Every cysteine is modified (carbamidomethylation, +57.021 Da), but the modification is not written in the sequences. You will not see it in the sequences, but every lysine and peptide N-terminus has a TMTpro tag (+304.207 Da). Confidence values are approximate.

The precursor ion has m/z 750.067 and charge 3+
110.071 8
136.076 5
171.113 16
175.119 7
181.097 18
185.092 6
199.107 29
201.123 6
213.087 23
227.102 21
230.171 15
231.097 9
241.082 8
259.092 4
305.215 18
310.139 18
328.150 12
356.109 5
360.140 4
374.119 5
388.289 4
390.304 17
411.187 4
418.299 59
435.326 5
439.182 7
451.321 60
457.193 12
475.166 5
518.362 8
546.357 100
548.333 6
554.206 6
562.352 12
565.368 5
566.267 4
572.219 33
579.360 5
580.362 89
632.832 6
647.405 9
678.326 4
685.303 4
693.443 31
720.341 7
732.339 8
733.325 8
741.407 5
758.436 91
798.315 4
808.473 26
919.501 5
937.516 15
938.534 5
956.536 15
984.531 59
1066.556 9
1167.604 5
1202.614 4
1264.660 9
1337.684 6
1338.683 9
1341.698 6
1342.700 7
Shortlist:
1. LQPDPEPTEEDIEK	0.99
Formula: C86[13C]14H160N18[15N]4O35 | Monoisotopic mass: 2247.1768 Da | Share of listed intensity explained: 85% | Backbone bonds with an ion: 11 of 13 | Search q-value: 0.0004 | Measured neutral mass: 2247.179 Da | Residues the ladder does not order: P3-D4, P5-E6
Assignments:
451.321 → y1
580.362 → y2
693.443 → y3
808.473 → y4
937.516 → y5
1066.556 → y6
1167.604 → y7
1264.660 → y8
632.832 → y8²⁺
418.299 → b1
546.357 → b2
758.436 → b4
984.531 → b6
562.352 → y2-H2O
919.501 → y5-H2O
741.407 → b4-NH3
390.304 → a1
518.362 → a2
956.536 → a6
171.113 → int PT-CO
181.097 → int PT-H2O
185.092 → int PD-CO
199.107 → int PT
213.087 → int PD
227.102 → int PE
231.097 → int TE
241.082 → int EE-H2O
259.092 → int EE
310.139 → int PDP
328.150 → int EPT
356.109 → int EED-H2O
360.140 → int TEE
374.119 → int EED
439.182 → int PDPE
457.193 → int EPTE
475.166 → int TEED
572.219 → int PTEED
685.303 → int PTEEDI
305.215 → tag ion

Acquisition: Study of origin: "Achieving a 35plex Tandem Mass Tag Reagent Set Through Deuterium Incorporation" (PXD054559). organism=Homo sapiens. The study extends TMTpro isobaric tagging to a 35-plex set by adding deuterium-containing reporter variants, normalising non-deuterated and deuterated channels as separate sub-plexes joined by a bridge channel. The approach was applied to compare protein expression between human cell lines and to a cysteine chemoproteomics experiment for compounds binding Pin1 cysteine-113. The sample: material: cells. The proteins underwent trypsin digestion. Note that fragmentation was by HCD.